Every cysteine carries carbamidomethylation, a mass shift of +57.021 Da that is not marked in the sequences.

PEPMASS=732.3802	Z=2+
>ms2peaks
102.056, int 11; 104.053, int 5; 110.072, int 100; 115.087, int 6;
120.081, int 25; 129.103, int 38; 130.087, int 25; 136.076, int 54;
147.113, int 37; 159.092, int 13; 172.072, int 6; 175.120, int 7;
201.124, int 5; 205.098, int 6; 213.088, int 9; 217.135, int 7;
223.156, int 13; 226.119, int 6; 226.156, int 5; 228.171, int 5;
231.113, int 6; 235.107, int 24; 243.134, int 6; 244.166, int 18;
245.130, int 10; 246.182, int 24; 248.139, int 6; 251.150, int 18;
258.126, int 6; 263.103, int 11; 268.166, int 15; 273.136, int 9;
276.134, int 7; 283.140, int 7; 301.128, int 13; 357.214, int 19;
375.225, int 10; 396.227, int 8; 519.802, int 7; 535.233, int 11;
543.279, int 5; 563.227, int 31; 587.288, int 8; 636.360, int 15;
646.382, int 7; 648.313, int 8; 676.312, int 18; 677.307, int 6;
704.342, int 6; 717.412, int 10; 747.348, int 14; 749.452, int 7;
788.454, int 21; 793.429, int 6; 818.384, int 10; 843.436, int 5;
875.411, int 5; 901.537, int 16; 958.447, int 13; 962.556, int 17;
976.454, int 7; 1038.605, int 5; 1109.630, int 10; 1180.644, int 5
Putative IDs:
* DFYHLAAGTIEVK (prob. 0.99)
Modified residues: none | Molecular formula: C68H102N16O20 | Theoretical neutral mass: 1462.7456 Da | Error: +0.1 ppm | Bonds covered: 11 of 12 | Organism: Neurospora crassa | Precursor neutral mass: 1462.746 Da | Order taken from the database: D1-F2
Labelled peaks:
102.056 → immonium E
110.072 → immonium H
120.081 → immonium F
129.103 → y1-H2O
130.087 → y1-NH3
136.076 → immonium Y
147.113 → y1
223.156 → int(HL-CO)
228.171 → y2-H2O
235.107 → a2
243.134 → int(IE)
246.182 → y2
251.150 → int(HL)
263.103 → b2
273.136 → int(YH-CO)
301.128 → int(YH)
357.214 → y3-H2O
375.225 → y3
519.802 → y10(2+)
535.233 → a4
563.227 → b4
646.382 → y6
648.313 → a5
676.312 → b5
717.412 → y7
747.348 → b6
788.454 → y8
818.384 → b7
875.411 → b8
901.537 → y9
958.447 → b9-H2O
976.454 → b9
1038.605 → y10

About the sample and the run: Material from Neurospora crassa was analysed. The sample: strain: FGSC 2489; genotype: wild type; medium: Vogel's salts, pre-grown on 2% sucrose; treatment: cellobiose; dose: 0.5%; time: 2 minute. enzyme=trypsin. The measurements were made on Q Exactive.